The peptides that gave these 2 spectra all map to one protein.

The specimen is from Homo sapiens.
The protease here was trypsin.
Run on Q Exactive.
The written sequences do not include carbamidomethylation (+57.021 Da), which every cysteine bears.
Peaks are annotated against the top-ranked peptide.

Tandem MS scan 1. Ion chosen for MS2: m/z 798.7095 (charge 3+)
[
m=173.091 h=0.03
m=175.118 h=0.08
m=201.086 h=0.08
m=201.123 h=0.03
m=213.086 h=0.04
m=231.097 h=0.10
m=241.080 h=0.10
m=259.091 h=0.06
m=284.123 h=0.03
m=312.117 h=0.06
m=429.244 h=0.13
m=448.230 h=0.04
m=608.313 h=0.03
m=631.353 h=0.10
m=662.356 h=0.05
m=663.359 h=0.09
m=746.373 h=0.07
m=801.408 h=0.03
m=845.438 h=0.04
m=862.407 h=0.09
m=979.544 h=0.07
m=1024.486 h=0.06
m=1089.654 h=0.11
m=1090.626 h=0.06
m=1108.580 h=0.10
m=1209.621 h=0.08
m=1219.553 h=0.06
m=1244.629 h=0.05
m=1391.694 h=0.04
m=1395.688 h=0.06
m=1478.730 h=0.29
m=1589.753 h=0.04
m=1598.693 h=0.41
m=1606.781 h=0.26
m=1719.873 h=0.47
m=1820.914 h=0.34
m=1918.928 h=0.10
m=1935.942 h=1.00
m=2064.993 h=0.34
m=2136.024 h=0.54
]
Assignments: y_1 +R = 175.118; y_6 = 631.353; y_7 +D = 746.373; y_8 +V = 845.438; y_11 +RQD = 1244.629; y_12 +F = 1391.694; y_13 +S = 1478.730; y_14 +Q = 1606.781; y_15 +L = 1719.873; y_16 +T = 1820.914; y_17 +N[+0.9840] = 1935.942; y_18 +E = 2064.993; y_19 +A = 2136.024; b_2 +EE = 259.091; y_4-NH3 = 429.244; y_14-NH3 = 1589.753; y_17-NH3 = 1918.928; y_18-NH3(2+) = 1024.486; b_2-H2O = 241.080; b_3-H2O = 312.117; a_2 = 231.097; internal EA-CO = 173.091; internal EA = 201.086; internal SL = 201.123
What it could be: {"EEAEN[+0.9840]TLQSFRQDVDNASLAR": "good, 95%"}

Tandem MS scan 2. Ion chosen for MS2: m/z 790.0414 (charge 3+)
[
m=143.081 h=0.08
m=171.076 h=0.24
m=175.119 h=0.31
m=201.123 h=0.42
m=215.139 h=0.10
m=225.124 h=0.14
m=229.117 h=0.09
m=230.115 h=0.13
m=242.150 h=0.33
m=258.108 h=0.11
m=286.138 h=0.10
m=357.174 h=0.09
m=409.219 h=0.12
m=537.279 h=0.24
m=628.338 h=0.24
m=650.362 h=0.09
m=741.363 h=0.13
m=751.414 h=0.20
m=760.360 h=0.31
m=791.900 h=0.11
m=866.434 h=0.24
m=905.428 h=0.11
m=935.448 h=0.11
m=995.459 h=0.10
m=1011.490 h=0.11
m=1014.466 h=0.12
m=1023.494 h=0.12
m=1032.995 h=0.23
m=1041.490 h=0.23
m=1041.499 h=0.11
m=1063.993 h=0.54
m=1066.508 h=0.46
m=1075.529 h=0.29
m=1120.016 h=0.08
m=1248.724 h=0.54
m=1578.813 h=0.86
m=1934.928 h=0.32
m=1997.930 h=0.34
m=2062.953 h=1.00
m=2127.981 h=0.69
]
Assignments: y_1 +R = 175.119; y_3 +SF = 409.219; y_4 +Q = 537.279; y_5 +L = 650.362; y_6 +T = 751.414; y_7 +N[+0.9840] = 866.434; y_9 +AE = 1066.508; y_16 = 1997.930; y_17(2+) +E = 1063.993; b_2 +LQ = 242.150; b_6 = 760.360; b_2-NH3 = 225.124
What it could be: {"LQEEM[+15.9949]LQREEAEN[+0.9840]TLQSFR": "firm, 99%"}

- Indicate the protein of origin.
  Vimentin (VIM, P08670).

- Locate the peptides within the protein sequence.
  LQEEMLQREEAENTLQSFR (189-207), EEAENTLQSFRQDVDNASLAR (197-217).

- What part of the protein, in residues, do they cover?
  Residues covered: 29; residues in the protein: 466; coverage: 6%.